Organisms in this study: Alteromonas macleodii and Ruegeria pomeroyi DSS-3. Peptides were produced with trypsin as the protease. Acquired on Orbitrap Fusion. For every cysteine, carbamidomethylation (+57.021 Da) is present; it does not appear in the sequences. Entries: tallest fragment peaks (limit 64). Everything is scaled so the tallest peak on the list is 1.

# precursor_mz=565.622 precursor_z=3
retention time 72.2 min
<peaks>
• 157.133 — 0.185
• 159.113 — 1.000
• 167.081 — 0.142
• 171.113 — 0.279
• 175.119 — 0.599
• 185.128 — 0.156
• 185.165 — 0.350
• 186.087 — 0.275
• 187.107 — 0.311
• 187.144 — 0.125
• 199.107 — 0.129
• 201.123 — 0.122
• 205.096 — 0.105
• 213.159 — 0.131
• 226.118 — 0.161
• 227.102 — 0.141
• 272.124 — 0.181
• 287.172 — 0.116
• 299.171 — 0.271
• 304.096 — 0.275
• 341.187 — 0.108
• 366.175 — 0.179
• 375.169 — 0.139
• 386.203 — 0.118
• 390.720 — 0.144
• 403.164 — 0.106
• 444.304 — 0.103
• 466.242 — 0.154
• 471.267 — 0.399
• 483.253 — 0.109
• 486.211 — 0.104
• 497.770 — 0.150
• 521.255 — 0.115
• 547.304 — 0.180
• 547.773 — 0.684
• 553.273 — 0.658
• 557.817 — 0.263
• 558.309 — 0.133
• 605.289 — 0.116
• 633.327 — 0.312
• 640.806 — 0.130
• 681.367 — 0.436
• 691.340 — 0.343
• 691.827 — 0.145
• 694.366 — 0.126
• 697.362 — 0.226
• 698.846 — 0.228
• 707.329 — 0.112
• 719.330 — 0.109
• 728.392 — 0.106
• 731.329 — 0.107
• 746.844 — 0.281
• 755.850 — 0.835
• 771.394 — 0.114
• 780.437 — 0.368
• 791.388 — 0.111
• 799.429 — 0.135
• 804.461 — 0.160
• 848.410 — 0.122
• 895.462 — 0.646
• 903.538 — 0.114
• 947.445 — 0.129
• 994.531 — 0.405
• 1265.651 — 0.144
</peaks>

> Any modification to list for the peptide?
Nope.

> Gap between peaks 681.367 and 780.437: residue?
Peak-to-peak difference 99.070; matches valine (V), residue mass 99.068.

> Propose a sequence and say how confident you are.
LGQMGDVVDVKSGYAR
Confidence: near certain, 99%

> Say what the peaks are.
  171.113 b2
  175.119 y1
  272.124 internal GDV
  299.171 b3
  304.096 internal MGD
  341.187 y6++
  390.720 y7++
  403.164 internal MGDV
  466.242 y4
  497.770 y9++
  547.304 y10++
  553.273 y5
  633.327 y12++
  681.367 y6
  698.846 y13++
  780.437 y7
  791.388 y15++
  895.462 y8
  994.531 y9
  1265.651 y12

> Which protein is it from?
Large ribosomal subunit protein bL9 (rplI, Q5LR48, Ruegeria pomeroyi), residues 12 to 27.

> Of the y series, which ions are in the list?
y1, y4, y5, y6, y7, y8, y9, y10, y12, y13 and y15.

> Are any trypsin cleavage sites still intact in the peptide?
After K11; 1 in total.

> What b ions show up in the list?
b2 and b3.